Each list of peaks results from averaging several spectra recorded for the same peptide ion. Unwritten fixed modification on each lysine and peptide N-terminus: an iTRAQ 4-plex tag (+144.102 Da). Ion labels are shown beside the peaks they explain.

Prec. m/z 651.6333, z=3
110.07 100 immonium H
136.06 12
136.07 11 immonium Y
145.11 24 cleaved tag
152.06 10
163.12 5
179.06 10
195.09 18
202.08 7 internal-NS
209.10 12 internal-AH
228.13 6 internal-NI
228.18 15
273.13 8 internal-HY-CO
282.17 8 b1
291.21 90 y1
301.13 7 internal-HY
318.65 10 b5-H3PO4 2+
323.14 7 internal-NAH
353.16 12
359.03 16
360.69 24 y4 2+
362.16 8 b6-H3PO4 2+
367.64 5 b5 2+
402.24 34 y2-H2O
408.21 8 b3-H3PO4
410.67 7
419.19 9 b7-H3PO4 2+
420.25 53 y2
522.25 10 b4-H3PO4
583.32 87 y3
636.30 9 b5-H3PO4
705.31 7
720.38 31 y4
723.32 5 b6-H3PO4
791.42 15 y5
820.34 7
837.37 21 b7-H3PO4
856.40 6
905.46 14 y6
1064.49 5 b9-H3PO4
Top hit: HGS[Phospho]NNSNINAHYEK
Estimated confidence: near certain, 98%
Modifications: phosphorylation on S3
Chemical formula: C73[13C]6H122N25[15N]2O29P
Explained intensity: 84%
Bonds covered: 8 of 13
Stretches of unproven order: G2-N5, S6-I8

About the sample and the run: The sample originates from Plasmodium falciparum. Dissociation method: HCD.